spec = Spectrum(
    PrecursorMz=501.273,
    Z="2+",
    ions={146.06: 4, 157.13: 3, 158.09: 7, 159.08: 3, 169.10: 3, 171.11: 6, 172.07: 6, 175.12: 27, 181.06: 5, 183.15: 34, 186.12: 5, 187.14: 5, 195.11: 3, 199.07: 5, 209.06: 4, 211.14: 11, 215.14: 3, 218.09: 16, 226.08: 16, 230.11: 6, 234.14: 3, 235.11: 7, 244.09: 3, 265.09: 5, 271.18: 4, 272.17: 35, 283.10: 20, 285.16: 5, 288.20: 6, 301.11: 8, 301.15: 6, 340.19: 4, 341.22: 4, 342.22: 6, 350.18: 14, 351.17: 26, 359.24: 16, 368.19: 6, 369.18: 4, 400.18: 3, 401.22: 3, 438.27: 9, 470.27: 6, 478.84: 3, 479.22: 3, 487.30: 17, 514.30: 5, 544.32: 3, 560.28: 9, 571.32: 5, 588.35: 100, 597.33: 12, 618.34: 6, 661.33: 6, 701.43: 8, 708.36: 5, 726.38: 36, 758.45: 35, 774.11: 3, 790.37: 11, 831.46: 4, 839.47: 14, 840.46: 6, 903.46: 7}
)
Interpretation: ENGITQALR [firm]
Elemental formula: C41H72N14O15
Theoretical neutral mass: 1000.5302 Da
Bonds covered: 7 of 8
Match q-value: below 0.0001
Residues the ladder does not order: E1-N2
Matched peaks: {"y(1)-NH3": 158.09, "int(GI)": 171.11, "int(NG)": 172.07, "y(1)": 175.12, "int(IT-CO)": 187.14, "int(IT)": 215.14, "b(2)-H2O": 226.08, "int(TQ)": 230.11, "b(2)": 244.09, "y(2)-NH3": 271.18, "b(3)-H2O": 283.10, "int(NGI)": 285.16, "y(2)": 288.20, "b(3)": 301.11, "int(TQA)": 301.15, "y(3)-NH3": 342.22, "y(3)": 359.24, "y(4)-NH3": 470.27, "y(4)": 487.30, "y(5)-NH3": 571.32, "y(5)": 588.35, "y(6)": 701.43, "y(7)": 758.45}

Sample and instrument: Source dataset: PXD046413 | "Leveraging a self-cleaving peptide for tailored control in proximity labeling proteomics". The biological material was derived from Homo sapiens. The digestion used trypsin. The measurements were made on Q Exactive HF. Where isotope peaks gave a fragment's charge, it was converted to its singly charged m/z.